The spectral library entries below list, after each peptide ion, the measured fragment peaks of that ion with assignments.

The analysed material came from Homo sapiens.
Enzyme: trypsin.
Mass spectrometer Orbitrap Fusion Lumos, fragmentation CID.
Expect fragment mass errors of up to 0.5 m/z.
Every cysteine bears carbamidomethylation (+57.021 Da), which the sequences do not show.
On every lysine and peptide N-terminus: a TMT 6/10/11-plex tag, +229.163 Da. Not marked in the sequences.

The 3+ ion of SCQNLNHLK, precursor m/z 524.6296
  230.20 4
  313.99 15 y3^2
  329.48 2
  344.97 6
  351.60 2
  353.89 11
  360.24 4
  360.92 2
  362.36 3
  370.96 7 y4^2
  376.26 33 y1
  377.27 7 y1 isotope
  390.61 3
  416.96 6
  427.46 2 y5^2
  447.03 3
  465.34 1
  474.19 2
  477.22 5 b2
  484.35 3 y6^2
  489.40 32 y2
  490.37 9 y2 isotope
  491.28 2
  493.20 4
  494.42 2
  503.81 1
  506.73 2
  507.55 3
  508.96 2
  510.22 2
  511.48 4
  513.33 25
  516.00 18
  518.54 9 precursor-18^3
  519.16 100
  519.98 11
  533.96 7
  542.57 29 b7^2
  576.74 4
  585.02 4
  590.27 4
  590.94 3
  599.22 14 b8^2
  605.23 3 b3
  606.19 1 b3 isotope
  626.38 12 y3
  627.38 6 y3 isotope
  672.19 2
  699.07 2
  699.94 2
  700.81 4
  708.00 9
  709.31 7
  719.32 10 b4
  720.32 5 b4 isotope
  740.46 6 y4
  741.42 4 y4 isotope
  832.41 6 b5
  833.48 5
  849.42 3
  850.33 3
  946.48 8 b6
  947.41 9
  948.57 2
ID confidence: 99%

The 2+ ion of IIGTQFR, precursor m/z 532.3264
  157.99 5 y1-17
  175.11 16 y1
  188.24 5
  190.07 9
  230.18 60
  288.30 8
  298.59 7
  305.16 17 y2-17 or y5^2
  315.29 21 a1
  321.94 12
  329.19 8
  342.41 6
  343.29 54 b1
  345.18 10
  376.37 15
  387.35 6
  413.87 6
  416.19 6
  431.44 6
  450.64 6
  456.31 32 b2
  457.37 6 b2 isotope
  490.96 10
  493.11 7
  500.27 8
  501.30 15
  502.15 9
  505.30 16
  506.26 5
  509.36 5
  510.31 34
  511.42 23
  513.04 21
  514.15 7
  514.91 6
  517.54 11
  519.82 6
  520.79 5
  522.38 6
  523.35 77 precursor-18^2
  526.32 11
  596.35 10 b4-18
  604.83 19
  608.24 37 y5
  614.32 26 b4
  692.73 6
  714.31 5
  719.44 13
  720.26 11
  721.31 99 y6
  722.46 14 y6 isotope
  724.38 15 b5-18
  735.35 14
  742.45 72 b5
  776.31 11
  834.62 26
  861.48 8 a6
  889.53 32 b6
  890.55 6 b6 isotope
  905.54 19
  906.46 20
  907.49 100
  908.58 10
  909.68 29
ID confidence: 98%

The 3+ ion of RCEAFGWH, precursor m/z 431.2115
  132.04 1
  155.98 23 y1
  159.05 5 imm. W
  175.03 2
  222.06 3
  259.81 1
  273.65 2
  282.54 2
  324.27 2
  329.59 1
  338.20 7 b3^2
  342.28 2
  367.59 6
  370.18 2
  371.48 3
  373.74 2
  382.21 12
  386.25 8 b1
  399.11 3 y3
  400.95 6
  409.18 1
  410.29 12
  416.00 61
  416.93 2
  419.29 1
  422.30 1
  425.35 3
  447.30 3 b5^2
  455.95 2
  461.93 1
  475.81 29 b6^2
  484.21 3
  485.15 1
  504.11 2
  510.00 1
  512.75 7
  513.38 1
  529.39 2
  546.19 5
  546.94 13
  554.92 70
  558.80 1
  560.53 1
  567.10 2
  567.85 1
  568.88 100 b7^2
  570.10 2
  572.89 4
  577.84 12
  617.26 3 y5
  658.27 3 b3-17
  687.36 3
  704.39 1
  705.33 1
  729.22 2
  950.48 7 b6
  951.52 2 b6 isotope
ID confidence: 99%

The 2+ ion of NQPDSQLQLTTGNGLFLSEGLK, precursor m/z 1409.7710
  472.26 18 b2
  546.32 16 y3
  657.32 60
  658.33 56
  659.29 28
  684.30 39 b4
  685.35 16 b4 isotope
  762.38 20 y5
  763.44 9 y5 isotope
  842.52 24
  843.44 25
  844.51 23
  875.62 13 y6
  899.41 19 b6
  935.46 66
  936.44 100
  937.47 92
  938.59 33
  1012.54 14 b7
  1013.57 11 b7 isotope
  1022.59 17 y7
  1023.65 13 y7 isotope
  1034.45 9
  1050.53 24
  1051.56 45
  1052.49 45
  1053.50 23
  1140.56 24 b8
  1141.76 27
  1192.76 13 y9
  1193.79 16
  1253.68 26 b9
  1254.66 18 b9 isotope
  1330.54 9
  1331.73 10
  1354.69 14 b10
  1355.76 14 b10 isotope
  1363.73 20 y11
  1364.78 21 y11 isotope
  1392.82 12
  1464.81 16 y12
  1465.83 22
  1565.86 28 y13
  1566.88 32 y13 isotope
  1626.84 11 b13
  1627.82 16
  1678.93 18 y14
  1680.03 28
  1766.80 16
  1767.80 31
  1768.81 38
  1769.86 32
  1797.86 12
  1808.01 19
  1866.77 11
  1881.82 20
  1882.86 45
  1883.86 76
  1884.96 58
  1921.07 11
  1945.03 12
  1975.83 20
  1976.84 35
  1978.17 45
ID confidence: 99%